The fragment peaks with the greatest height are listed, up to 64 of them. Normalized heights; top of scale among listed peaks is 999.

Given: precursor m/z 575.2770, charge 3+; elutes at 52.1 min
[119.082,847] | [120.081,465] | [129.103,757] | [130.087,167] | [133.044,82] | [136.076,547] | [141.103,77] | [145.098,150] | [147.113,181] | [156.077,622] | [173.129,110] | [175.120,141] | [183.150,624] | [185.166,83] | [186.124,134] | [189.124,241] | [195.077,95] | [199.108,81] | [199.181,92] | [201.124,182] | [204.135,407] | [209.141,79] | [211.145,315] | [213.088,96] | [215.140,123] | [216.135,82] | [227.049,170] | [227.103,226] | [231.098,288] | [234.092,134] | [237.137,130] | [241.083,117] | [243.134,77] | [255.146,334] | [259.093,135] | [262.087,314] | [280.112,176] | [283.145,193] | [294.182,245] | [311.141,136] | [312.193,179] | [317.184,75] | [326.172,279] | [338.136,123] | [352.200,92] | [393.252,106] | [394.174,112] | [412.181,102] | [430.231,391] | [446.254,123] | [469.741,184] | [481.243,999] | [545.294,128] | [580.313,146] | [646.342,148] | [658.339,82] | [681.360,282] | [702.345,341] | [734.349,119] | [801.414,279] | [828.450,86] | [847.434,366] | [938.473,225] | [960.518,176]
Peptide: TC(cam)FYTIHVGNTPEGK
Posterior probability: 0.99
Modifications: carbamidomethylation on C2
Theoretical neutral mass: 1722.8036 Da
Error: +3.3 ppm
Bond coverage: 8 of 14
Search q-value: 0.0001
Protein's organism: Kuenenia stuttgartiensis
Order not shown by the fragments: T1-C2, Y4-I6, G9-T11, P12-E13
Peak identities:
120.081	imm F
129.103	y_1-H2O
130.087	y_1-NH3
133.044	imm C(cam)
136.076	imm Y
147.113	y_1
186.124	y_2-H2O
204.135	y_2
234.092	a_2
262.087	b_2
352.200	internal-TIH
430.231	y_4
469.741	y_9^2+
658.339	y_12^2+
702.345	y_7
801.414	y_8
938.473	y_9

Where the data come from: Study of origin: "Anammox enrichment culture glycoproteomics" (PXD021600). The study covers Candidatus Kuenenia stuttgartensis and Candidatus Brocadia sapporoensis. Sample details: material: enrichment culture biomass. Peptides were generated by digestion with trypsin. Note that the data were acquired on Q Exactive with HCD fragmentation.